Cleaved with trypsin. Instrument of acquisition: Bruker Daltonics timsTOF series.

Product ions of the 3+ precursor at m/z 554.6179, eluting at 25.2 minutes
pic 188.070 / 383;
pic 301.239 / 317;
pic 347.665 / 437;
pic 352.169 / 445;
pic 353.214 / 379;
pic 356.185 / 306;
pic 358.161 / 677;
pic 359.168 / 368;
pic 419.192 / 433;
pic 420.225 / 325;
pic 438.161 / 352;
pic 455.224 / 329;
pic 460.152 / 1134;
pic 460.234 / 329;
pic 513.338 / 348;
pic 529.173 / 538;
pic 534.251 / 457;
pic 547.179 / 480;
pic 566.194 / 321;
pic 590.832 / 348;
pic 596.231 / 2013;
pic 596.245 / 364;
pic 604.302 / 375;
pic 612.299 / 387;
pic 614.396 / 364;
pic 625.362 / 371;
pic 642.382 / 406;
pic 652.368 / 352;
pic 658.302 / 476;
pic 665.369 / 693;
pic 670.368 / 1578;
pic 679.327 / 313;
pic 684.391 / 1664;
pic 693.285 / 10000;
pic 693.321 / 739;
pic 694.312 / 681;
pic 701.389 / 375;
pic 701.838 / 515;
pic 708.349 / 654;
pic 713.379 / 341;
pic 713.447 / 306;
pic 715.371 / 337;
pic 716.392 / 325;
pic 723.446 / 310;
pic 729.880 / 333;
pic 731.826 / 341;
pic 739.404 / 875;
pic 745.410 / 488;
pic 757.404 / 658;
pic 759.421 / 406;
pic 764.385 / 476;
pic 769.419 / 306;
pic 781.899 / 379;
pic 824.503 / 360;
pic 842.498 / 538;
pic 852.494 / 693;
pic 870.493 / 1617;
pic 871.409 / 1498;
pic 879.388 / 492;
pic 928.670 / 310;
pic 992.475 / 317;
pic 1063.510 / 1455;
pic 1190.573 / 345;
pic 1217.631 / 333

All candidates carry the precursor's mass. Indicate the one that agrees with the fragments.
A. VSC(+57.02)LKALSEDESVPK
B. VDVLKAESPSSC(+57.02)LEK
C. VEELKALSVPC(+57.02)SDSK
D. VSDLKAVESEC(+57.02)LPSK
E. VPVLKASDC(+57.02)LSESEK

VEELKALSVPC(+57.02)SDSK, choice C. Matching b and y ions: 1 for A, 1 for B, 9 for C, 2 for D and 1 for E.

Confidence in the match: 0.99
Marked peaks: 693.285 y6, 596.231 y5, 870.493 b8, 670.368 b6, 1063.510 y10, 460.152 internal PC(+57.02)SD, 852.494 b8-H2O, 358.161 b3, 708.349 y13-H2O^2, 842.498 a8, 879.388 y8, 547.179 internal PC(+57.02)SDS, 642.382 a6, 781.899 y14^2, 652.368 b6-H2O, 992.475 y9